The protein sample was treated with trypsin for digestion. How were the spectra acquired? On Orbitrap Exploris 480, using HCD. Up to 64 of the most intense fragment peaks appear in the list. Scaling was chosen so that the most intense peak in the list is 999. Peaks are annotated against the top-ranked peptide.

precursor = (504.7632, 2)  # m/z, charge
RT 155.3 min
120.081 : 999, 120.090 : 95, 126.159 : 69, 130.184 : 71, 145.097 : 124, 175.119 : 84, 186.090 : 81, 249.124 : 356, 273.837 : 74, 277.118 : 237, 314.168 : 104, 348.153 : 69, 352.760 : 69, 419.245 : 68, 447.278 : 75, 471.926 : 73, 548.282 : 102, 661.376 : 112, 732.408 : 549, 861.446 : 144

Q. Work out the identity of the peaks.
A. 175.119 y1+ +R | 419.245 y3+ +MI | 548.282 y4+ +E | 661.376 y5+ +L | 732.408 y6+ +A | 861.446 y7+ +E | 277.118 b2+ +FE | 348.153 b3+ +A | 249.124 a2+ | 314.168 internal EAL | 120.081 immonium F

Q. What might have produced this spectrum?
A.
  FEALEMIR, 0.99

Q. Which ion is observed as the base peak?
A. Identity of m/z 120.081: immonium F - the immonium ion of phenylalanine.

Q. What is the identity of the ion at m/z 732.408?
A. The peak at m/z 732.408 is the ion y6+, which here means the last 6 residues (ALEMIR), charge 1+.